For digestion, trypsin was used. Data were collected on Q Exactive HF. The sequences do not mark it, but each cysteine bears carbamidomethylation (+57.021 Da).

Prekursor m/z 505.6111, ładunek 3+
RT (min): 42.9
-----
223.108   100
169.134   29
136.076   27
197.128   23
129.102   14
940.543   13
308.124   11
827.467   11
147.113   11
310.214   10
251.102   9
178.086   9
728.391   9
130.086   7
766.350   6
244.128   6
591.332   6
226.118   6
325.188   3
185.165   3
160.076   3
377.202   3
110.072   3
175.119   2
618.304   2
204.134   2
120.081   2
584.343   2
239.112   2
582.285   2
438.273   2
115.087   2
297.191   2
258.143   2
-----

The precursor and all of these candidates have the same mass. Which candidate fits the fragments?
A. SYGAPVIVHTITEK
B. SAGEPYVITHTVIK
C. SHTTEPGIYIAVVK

Answer: A
Series b and y, matched ions: 8 for A, 1 for B and 1 for C.

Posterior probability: 0.99
Matched peaks:
mz,ion
110.072,H immonium
129.102,y1-H2O
130.086,y1-NH3
136.076,Y immonium
147.113,y1
169.134,PV-CO internal
197.128,PV internal
223.108,a2
226.118,GAP internal
239.112,HT internal
251.102,b2
258.143,y2-H2O
308.124,b3
310.214,PVI internal
325.188,GAPV internal
377.202,y3
591.332,y5
728.391,y6
827.467,y7
940.543,y8